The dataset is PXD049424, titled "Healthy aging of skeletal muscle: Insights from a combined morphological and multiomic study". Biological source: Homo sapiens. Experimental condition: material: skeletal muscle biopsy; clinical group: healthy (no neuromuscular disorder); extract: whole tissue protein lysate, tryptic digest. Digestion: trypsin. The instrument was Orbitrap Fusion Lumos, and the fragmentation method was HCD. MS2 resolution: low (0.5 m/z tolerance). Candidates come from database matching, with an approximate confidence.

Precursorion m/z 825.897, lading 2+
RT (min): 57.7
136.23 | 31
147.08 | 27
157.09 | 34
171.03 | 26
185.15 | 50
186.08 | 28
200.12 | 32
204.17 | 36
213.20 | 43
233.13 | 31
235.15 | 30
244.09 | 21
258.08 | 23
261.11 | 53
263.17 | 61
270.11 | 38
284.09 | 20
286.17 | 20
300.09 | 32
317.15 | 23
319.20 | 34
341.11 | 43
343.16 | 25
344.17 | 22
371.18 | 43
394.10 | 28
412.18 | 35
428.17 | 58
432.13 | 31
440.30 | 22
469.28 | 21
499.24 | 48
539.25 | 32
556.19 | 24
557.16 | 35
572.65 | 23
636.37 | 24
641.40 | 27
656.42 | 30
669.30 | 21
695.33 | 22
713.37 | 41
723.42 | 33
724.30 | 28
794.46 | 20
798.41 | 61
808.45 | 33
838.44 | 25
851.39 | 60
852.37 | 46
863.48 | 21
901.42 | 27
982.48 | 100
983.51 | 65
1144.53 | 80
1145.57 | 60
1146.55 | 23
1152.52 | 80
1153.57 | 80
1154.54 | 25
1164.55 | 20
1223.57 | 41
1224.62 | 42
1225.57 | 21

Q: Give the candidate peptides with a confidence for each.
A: SPDQAGIMGASGFLDGK
Chance of being right: 0.99

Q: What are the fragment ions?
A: 147.08: y1 | 157.09: a2 | 185.15: b2 | 204.17: y2 | 300.09: b3 | 319.20: y3 | 428.17: b4 | 432.13: y4 | 499.24: b5 | 539.25: b6-NH3 | 556.19: b6 | 636.37: y6 | 641.40: a7 | 669.30: b7 | 723.42: y7 | 794.46: y8 | 851.39: y9 | 982.48: y10 | 983.51: y10+i | 1152.52: y12 | 1223.57: y13